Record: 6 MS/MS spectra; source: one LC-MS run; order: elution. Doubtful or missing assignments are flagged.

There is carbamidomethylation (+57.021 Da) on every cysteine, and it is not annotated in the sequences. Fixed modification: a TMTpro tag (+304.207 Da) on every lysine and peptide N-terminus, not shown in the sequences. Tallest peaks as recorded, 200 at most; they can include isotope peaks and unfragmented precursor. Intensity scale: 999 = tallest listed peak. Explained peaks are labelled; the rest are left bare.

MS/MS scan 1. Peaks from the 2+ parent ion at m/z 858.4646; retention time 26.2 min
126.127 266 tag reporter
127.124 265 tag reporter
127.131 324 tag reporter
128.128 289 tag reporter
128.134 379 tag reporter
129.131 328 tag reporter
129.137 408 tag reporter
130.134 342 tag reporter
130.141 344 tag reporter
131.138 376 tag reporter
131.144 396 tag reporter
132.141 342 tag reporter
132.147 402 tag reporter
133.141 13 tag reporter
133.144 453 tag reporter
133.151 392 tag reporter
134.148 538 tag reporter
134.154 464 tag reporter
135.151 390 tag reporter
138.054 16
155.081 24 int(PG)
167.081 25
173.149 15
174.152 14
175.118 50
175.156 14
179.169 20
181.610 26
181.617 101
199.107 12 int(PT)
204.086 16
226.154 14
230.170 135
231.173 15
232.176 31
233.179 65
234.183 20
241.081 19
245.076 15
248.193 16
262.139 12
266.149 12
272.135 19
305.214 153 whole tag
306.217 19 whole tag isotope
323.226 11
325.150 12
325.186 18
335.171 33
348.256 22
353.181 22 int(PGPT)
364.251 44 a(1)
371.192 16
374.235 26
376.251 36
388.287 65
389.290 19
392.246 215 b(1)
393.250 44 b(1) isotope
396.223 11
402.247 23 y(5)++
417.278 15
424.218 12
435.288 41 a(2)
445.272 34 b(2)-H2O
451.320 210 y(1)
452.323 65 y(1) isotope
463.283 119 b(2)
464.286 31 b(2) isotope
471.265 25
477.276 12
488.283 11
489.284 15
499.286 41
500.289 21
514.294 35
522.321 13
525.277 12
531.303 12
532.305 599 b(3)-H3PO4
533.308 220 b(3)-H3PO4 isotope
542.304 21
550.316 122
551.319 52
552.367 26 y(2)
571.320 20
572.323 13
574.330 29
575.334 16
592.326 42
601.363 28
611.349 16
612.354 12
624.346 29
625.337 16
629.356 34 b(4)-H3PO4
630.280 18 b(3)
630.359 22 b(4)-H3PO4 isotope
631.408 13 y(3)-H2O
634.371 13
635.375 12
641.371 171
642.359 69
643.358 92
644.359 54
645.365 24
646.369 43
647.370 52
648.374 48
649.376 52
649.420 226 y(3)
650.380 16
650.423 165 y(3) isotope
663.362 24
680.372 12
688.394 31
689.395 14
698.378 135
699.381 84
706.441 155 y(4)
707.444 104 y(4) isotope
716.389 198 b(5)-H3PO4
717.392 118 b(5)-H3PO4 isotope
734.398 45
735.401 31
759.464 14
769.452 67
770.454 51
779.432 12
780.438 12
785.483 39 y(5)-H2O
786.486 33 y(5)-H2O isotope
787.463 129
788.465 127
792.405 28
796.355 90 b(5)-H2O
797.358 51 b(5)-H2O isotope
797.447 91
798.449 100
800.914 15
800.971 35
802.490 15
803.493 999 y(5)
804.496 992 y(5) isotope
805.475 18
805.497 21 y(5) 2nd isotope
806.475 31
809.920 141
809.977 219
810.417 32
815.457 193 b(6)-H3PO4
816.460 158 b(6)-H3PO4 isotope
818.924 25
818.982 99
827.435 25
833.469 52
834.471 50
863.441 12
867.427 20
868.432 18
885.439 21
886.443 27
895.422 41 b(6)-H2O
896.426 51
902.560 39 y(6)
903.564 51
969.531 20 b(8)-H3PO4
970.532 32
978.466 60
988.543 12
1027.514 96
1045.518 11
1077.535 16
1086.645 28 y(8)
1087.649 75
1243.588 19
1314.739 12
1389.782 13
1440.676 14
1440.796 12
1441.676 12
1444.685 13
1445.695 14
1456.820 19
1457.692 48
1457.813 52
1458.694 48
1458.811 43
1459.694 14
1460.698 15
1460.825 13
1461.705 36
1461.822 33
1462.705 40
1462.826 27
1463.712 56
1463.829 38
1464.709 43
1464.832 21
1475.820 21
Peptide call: SAS[+79.9663]PSVPGPTK [98%]
Mods: phosphorylation on S3
Formula: C60[13C]14H125N14[15N]4O25P
Intensity explained: 71%
From protein: Histone-lysine N-methyltransferase 2A (KMT2A, Q03164)
Position in protein: 3525-3535
Measured neutral mass: 1714.915 Da
Order taken from the database: P4-S5

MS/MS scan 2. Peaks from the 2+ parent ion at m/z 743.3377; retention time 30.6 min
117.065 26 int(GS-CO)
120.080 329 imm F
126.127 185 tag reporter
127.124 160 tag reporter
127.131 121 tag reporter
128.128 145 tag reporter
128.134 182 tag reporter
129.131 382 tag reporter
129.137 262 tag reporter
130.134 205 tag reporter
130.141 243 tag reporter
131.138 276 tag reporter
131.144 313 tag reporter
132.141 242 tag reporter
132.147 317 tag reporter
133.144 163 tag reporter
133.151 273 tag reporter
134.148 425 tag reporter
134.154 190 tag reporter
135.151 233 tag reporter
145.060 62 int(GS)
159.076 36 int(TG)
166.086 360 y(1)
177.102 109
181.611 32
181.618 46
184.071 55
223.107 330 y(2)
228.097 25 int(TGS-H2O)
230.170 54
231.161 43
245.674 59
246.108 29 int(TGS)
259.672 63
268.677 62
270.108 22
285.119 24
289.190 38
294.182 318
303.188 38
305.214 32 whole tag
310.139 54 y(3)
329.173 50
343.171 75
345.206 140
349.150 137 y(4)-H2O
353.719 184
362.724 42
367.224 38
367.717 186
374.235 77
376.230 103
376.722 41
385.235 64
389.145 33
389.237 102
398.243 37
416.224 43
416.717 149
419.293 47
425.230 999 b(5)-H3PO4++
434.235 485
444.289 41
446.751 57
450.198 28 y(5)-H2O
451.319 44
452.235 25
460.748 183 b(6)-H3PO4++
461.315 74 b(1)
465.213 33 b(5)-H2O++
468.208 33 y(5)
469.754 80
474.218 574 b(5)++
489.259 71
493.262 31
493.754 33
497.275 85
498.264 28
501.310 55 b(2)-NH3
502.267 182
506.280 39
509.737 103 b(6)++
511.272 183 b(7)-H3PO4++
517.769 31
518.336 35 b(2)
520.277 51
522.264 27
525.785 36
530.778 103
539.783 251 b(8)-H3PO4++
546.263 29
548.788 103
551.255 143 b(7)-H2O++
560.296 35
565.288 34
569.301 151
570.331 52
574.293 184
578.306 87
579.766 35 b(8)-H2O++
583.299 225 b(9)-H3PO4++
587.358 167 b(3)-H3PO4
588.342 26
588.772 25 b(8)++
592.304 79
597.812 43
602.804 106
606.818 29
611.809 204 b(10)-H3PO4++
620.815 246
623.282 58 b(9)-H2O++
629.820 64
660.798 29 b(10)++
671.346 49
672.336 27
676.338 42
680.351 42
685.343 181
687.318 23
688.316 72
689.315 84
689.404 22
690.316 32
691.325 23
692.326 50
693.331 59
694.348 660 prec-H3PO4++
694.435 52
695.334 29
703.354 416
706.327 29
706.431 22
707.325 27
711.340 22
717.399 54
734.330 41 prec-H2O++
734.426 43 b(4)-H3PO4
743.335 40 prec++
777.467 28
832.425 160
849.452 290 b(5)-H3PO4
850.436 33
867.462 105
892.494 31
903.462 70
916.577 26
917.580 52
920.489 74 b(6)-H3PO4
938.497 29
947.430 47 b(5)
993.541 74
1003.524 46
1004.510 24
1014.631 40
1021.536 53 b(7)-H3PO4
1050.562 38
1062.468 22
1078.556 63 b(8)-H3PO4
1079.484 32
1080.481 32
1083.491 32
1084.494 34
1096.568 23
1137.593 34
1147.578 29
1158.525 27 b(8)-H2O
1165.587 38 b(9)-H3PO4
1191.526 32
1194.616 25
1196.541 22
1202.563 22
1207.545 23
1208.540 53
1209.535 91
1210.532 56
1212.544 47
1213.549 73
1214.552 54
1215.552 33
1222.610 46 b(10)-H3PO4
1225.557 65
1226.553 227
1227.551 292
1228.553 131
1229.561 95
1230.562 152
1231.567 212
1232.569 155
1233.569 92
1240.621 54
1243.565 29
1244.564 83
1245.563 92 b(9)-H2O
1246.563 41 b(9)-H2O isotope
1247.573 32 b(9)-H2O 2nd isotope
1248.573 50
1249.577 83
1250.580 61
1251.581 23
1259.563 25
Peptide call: RGS[+79.9663]FDATGSGF [99%]
Mods: phosphorylation on S3
Formula: C55[13C]7H94N15[15N]2O23P
Intensity explained: 52%
From protein: Plectin (PLEC, Q15149)
Position in protein: 4640-4650
Measured neutral mass: 1484.661 Da
Peptide ends: one end was not made by the enzyme
Order taken from the database: S3-D5, T7-G8

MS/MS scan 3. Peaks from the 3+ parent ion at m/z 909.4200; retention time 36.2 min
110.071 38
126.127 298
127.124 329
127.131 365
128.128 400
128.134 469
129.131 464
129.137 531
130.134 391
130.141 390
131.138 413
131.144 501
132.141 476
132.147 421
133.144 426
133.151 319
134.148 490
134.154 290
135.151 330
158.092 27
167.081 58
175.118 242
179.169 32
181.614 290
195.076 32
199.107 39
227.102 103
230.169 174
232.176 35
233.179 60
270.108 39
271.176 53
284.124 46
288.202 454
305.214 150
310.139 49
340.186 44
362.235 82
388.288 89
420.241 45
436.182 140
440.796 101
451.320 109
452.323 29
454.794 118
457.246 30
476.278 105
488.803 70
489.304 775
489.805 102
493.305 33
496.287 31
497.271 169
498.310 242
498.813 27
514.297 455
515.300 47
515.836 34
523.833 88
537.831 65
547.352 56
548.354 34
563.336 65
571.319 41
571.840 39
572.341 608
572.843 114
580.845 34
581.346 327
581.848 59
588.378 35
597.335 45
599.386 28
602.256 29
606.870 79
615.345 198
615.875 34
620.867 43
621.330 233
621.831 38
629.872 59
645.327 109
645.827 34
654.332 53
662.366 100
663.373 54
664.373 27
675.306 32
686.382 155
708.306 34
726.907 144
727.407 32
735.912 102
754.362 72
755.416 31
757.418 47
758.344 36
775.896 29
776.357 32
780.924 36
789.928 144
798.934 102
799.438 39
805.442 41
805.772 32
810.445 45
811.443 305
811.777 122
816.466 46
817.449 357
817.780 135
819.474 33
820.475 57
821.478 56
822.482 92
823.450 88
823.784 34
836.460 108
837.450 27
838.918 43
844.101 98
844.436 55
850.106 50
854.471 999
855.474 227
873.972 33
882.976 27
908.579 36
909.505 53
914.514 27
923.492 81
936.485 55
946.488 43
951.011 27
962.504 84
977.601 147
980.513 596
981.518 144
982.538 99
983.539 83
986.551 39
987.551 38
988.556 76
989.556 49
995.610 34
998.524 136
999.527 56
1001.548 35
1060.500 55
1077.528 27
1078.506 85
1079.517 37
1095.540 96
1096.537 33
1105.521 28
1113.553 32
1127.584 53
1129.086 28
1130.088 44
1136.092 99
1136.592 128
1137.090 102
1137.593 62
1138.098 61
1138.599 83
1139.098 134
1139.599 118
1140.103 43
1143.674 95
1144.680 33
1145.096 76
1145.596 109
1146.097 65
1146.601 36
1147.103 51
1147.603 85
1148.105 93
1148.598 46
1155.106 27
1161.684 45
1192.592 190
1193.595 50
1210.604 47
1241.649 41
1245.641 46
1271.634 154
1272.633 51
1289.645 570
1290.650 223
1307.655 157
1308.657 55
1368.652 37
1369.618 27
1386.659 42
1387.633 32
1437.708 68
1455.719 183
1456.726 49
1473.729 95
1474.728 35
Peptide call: not identified
Measured neutral mass: 2725.238 Da

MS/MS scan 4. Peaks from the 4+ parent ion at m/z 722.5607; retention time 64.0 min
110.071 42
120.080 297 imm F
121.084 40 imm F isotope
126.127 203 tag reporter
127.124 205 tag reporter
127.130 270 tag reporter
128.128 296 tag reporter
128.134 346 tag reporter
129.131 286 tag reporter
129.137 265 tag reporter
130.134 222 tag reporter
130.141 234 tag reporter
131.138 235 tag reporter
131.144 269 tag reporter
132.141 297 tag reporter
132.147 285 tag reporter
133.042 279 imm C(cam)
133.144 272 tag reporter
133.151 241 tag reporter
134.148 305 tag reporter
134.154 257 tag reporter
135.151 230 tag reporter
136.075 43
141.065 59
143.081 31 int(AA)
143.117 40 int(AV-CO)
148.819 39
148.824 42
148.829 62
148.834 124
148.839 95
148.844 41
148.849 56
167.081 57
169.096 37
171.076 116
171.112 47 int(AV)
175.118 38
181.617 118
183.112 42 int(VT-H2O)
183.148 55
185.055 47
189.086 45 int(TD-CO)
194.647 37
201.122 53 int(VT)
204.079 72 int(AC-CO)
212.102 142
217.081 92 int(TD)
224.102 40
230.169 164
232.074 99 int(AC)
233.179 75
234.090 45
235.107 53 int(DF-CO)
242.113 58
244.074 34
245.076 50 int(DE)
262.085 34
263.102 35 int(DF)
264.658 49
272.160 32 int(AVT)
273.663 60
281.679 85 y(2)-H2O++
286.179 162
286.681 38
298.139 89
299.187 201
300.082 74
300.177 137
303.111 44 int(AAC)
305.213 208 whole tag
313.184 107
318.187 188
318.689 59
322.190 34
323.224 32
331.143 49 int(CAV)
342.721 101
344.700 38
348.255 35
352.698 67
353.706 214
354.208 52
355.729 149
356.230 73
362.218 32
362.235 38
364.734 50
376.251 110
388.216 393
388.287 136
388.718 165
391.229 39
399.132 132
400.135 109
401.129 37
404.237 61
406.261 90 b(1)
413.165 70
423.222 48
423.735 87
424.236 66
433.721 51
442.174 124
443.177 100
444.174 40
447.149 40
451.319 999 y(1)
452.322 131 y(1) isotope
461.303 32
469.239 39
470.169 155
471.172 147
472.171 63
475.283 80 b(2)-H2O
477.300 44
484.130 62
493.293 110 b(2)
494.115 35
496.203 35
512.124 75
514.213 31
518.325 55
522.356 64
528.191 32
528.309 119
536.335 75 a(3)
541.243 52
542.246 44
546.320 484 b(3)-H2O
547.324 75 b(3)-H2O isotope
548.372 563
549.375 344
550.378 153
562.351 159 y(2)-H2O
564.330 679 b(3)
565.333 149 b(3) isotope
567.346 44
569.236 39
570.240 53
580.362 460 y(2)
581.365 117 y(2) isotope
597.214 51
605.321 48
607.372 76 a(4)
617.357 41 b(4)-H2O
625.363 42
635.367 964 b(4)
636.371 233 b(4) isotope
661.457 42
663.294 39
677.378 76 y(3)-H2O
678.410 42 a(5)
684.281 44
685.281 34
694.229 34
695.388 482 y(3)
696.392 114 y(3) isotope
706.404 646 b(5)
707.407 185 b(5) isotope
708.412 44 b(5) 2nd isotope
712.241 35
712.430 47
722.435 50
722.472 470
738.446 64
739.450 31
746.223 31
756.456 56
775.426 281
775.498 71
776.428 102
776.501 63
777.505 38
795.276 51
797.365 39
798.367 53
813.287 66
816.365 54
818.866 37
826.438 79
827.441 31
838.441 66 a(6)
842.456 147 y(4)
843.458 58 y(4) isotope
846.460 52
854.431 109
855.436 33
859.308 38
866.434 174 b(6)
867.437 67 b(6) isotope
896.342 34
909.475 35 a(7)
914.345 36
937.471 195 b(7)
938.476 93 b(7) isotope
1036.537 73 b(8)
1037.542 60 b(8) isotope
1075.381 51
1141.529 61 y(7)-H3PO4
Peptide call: TSAAACAVTDLS[+79.9663]DDS[+79.9663]DFDEK selected as M+1 [55%]; TSAAACAVT[+79.9663]DLSDDS[+79.9663]DFDEK selected as M+1 [25%]; TSAAACAVT[+79.9663]DLS[+79.9663]DDSDFDEK selected as M+1 [15%]
Localization is not certain.
From protein: Something about silencing protein 10 (UTP3, Q9NQZ2)
Position in protein: 354-373
Measured neutral mass: 2886.214 Da (M+1 peak)

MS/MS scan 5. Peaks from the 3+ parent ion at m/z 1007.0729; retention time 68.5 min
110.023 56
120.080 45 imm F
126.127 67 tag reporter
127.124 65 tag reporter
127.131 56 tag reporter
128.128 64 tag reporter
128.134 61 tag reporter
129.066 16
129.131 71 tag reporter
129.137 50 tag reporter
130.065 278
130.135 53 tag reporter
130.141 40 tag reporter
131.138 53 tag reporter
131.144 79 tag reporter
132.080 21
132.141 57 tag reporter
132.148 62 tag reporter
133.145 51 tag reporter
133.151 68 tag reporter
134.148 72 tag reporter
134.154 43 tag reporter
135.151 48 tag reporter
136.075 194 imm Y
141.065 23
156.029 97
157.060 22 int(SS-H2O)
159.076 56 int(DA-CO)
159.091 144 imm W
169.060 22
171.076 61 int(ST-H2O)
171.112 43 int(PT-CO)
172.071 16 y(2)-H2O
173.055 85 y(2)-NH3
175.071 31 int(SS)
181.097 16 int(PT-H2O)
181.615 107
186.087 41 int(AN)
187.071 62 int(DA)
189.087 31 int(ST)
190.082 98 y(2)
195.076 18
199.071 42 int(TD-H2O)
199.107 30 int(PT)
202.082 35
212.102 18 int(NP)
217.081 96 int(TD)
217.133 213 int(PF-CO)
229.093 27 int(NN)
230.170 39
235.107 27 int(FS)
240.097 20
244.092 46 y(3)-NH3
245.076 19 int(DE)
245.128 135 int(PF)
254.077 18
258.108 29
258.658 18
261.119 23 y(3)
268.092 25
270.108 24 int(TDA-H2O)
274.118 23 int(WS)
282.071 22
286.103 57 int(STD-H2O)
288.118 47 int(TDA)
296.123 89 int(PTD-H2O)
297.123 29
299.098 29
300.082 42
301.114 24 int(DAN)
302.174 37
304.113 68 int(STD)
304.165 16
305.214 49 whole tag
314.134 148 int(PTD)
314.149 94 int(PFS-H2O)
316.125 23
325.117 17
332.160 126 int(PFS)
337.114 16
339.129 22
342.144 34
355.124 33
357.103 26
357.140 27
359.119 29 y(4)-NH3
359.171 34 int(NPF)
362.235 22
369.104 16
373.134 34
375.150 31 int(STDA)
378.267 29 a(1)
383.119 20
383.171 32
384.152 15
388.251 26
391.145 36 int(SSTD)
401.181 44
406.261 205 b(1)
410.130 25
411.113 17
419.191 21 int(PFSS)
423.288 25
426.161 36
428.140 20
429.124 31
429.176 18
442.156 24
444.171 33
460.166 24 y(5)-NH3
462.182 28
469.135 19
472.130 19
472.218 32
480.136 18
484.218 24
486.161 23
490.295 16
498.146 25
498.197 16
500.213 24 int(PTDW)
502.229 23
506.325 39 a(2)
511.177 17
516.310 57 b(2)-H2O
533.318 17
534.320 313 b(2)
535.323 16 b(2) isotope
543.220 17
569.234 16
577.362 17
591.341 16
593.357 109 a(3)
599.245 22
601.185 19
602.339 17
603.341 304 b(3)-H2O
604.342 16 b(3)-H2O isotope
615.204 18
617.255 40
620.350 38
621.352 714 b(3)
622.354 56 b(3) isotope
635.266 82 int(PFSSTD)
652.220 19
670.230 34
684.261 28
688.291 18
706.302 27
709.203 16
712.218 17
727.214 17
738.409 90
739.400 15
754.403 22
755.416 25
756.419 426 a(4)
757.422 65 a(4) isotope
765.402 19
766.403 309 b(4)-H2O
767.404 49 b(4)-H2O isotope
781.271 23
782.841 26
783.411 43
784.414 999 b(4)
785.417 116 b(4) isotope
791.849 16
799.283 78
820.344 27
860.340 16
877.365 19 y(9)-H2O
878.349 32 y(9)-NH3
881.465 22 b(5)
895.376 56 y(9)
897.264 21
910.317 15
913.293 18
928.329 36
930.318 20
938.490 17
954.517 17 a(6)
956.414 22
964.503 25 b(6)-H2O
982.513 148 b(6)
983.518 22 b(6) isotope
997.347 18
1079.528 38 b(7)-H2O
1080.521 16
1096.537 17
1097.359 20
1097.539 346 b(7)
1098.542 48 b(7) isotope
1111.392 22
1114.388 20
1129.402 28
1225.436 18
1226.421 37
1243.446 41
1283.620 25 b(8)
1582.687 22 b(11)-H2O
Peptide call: TQSYPTDWSDDES[+79.9663]NNPFSSTDANG [45%]; TQSYPTDWS[+79.9663]DDESNNPFSSTDANG [40%]
Localization is not certain.
From protein: Protein kinase C and casein kinase substrate in neurons protein 2 (PACSIN2, Q9UNF0)
Position in protein: 391-414
Measured neutral mass: 3018.197 Da

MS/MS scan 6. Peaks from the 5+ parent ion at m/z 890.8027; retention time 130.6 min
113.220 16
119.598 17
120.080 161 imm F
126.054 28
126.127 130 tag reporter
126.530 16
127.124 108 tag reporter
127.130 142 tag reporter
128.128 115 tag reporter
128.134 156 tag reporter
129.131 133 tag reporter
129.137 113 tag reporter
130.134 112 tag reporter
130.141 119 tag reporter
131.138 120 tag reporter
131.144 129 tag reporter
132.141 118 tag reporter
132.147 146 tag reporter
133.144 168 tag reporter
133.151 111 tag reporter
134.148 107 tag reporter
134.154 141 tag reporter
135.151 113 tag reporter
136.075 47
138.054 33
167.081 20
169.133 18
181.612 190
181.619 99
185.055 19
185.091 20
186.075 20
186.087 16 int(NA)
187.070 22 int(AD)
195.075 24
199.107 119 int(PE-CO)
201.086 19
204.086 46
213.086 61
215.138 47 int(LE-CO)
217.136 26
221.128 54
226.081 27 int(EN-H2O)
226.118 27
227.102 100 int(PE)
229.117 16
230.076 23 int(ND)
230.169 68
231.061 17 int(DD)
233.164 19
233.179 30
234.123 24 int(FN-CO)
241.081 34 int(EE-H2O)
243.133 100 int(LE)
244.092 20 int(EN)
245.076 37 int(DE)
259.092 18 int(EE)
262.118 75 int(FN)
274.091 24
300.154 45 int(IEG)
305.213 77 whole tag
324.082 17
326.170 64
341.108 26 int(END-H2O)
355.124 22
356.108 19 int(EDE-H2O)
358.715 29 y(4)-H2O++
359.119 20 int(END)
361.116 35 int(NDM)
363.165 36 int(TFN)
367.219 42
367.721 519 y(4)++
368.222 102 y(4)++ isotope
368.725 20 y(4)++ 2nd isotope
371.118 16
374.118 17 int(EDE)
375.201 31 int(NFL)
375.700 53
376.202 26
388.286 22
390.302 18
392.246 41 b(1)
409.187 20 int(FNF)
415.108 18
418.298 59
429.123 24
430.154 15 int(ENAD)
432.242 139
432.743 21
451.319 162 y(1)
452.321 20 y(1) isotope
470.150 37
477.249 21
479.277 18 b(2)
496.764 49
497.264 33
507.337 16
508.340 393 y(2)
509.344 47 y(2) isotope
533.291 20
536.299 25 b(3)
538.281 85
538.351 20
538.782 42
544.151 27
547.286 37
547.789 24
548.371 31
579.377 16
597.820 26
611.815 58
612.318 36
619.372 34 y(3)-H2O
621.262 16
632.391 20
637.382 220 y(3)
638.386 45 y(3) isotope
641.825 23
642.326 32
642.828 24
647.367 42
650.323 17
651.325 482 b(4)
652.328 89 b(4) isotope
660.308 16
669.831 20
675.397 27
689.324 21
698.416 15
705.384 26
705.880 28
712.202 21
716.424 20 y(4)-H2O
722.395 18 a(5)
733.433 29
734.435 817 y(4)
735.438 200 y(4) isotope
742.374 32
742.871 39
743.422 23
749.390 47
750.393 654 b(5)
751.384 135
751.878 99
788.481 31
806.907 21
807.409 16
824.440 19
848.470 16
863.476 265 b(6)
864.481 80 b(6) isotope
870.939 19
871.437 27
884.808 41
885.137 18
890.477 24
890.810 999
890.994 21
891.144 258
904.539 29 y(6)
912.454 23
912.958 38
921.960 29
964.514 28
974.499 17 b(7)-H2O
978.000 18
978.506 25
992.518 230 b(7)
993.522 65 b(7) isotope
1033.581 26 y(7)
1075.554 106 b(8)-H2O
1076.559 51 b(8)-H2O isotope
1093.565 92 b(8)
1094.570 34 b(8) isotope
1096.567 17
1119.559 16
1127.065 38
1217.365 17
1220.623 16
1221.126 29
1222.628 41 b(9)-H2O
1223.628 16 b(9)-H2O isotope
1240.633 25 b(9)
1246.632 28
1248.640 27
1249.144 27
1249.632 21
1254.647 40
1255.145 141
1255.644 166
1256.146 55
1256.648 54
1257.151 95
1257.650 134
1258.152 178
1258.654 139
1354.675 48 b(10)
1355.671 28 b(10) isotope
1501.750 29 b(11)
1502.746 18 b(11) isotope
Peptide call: SSGDVLETFNFLENADDS[+79.9663]DEDEENDMIEGIPEGK selected as M+1 [80%]
Measured neutral mass: 4448.977 Da (M+1 peak)

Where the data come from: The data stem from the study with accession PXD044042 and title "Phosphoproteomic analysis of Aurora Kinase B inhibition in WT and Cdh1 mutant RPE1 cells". Sample: Homo sapiens. The study asks how inhibition of Aurora kinase B with barasertib changes protein phosphorylation in wild-type and Cdh1 mutant RPE1 cells. Conditions were multiplexed with TMT16 labelling, and phosphopeptides were enriched and analysed; both runs hold the pooled labelled mix. Experimental condition: strain: RPE1; material: cells; tmt mix: wild type and Cdh1 mutant, barasertib and untreated. Peptides were generated by digestion with trypsin. Peptides were fragmented with HCD and the spectra were recorded on Orbitrap Eclipse.